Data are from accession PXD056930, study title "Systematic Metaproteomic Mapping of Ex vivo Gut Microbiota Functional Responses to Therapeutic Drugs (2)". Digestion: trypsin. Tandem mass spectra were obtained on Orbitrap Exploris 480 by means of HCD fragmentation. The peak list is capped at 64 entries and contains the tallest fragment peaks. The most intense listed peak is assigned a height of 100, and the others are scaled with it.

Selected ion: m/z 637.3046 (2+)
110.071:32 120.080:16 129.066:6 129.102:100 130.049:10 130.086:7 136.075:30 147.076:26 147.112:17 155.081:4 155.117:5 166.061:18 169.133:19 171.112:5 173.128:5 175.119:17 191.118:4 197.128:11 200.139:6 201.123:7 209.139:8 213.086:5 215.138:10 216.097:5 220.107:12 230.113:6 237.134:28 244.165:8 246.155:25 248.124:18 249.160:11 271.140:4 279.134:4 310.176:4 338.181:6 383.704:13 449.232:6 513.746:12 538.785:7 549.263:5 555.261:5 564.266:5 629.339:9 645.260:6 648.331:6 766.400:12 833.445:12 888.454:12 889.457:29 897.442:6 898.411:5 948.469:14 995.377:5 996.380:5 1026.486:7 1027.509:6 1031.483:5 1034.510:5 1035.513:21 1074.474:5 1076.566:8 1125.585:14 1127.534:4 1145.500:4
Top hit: KANMLAHMETQ [near certain]
Modified residues: none | Elemental formula: C52H88N16O17S2 | Error: -0.7 ppm | Intensity explained: 27% | Cleavages seen: 7 of 10 | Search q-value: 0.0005 | Stretches of unproven order: N3-A6
Annotated peaks: 110.071 imm(H); 129.066 y1-H2O; 130.049 y1-NH3; 147.076 y1; 200.139 b2; 230.113 y2-H2O; 248.124 y2; 271.140 b5-NH3^2+; 383.704 b7^2+; 449.232 b8^2+; 513.746 b9^2+; 555.261 b10-H2O^2+; 564.266 b10^2+; 629.339 b6; 645.260 y5; 766.400 b7; 897.442 b8; 1026.486 b9; 1074.474 y9; 1127.534 b10; 1145.500 y10